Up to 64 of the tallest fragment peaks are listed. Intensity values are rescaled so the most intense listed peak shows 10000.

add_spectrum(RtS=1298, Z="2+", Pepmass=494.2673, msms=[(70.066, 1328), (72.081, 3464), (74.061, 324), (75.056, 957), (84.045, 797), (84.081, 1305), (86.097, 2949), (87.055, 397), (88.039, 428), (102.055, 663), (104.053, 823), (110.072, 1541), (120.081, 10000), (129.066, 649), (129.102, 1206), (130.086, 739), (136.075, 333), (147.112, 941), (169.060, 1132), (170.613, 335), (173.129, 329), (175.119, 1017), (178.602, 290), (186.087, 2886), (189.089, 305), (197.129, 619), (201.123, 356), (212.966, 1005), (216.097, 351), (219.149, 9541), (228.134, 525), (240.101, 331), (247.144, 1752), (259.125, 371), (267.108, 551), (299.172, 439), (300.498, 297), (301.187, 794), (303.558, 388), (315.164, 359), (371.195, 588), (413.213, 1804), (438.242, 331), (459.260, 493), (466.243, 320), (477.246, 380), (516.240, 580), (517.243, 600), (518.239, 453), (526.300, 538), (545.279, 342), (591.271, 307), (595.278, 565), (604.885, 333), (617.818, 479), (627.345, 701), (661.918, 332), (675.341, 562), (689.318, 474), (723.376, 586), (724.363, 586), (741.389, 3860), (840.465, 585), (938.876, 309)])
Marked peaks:
147.112	y1 +K
413.213	y3 +HE
526.300	y4 +L
627.345	y5 +T
741.389	y6 +N
371.195	y6 2+
840.465	y7 +V
247.144	b2 +FV
129.102	y1-H2O
130.086	y1-NH3
259.125	y2-NH3
723.376	y6-H2O
724.363	y6-NH3
219.149	a2
216.097	internal-NT
267.108	internal-HE
315.164	internal-VNT
466.243	internal-NTLH
72.081	immonium V
74.061	immonium T
84.045	immonium E-H2O
84.081	immonium K-NH3
86.097	immonium L/I
87.055	immonium N
102.055	immonium E
110.072	immonium H
120.081	immonium F
Call: FVNTLHEK
Certainty: 0.99
Alternatives: none
Mods: none
Elemental formula: C45H70N12O13
Bonds covered: 6 of 7
Organism: Bos taurus

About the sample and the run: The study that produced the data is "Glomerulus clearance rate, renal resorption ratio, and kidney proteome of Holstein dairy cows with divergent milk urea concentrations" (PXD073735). Material from Bos taurus was analysed. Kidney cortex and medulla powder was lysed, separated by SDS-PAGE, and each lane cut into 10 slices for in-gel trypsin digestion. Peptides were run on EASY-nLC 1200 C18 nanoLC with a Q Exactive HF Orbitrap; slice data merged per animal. Conditions of this sample: strain: German Holstein; material: kidney cortex and medulla; medium: total mixed ration, 15% crude protein. The digest was prepared with trypsin. Which instrument? Q Exactive HF.